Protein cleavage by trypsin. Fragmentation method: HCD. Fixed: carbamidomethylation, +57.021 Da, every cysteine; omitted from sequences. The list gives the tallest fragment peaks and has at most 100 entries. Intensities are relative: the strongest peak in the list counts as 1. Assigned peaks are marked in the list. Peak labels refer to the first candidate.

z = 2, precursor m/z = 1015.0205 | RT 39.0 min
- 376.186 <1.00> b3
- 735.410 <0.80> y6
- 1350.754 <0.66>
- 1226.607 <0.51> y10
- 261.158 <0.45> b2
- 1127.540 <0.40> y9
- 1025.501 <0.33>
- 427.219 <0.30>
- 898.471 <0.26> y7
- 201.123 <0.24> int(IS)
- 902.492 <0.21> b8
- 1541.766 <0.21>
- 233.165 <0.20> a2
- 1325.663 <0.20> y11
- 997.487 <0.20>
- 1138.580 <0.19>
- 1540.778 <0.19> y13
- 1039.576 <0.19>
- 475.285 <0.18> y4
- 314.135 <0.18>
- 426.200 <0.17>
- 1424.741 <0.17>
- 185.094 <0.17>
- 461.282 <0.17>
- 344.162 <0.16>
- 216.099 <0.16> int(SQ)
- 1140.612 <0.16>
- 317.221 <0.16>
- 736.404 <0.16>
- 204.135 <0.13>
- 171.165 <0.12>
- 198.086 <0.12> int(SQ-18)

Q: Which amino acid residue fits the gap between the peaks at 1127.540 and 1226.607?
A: The gap comes to 99.067. The residue that fits is valine (V), residue mass 99.068.

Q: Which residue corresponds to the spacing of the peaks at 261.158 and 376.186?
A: The separation is 115.028, consistent with aspartate (D) at residue mass 115.027.

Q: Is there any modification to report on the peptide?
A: None.

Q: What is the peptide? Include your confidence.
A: LFDISQVVNDYPYTINK 99%
Probable second peptide in the scan: SPELIGAGDQGIM[Oxidation]FGYATDETENYMPLTHHYATLLGK [z=4] - b2 185.094, y2 204.135, b3 314.135, y3 317.221, b4 427.219, y9 1039.576, b12 1138.580, y10 1140.612, y12 1350.754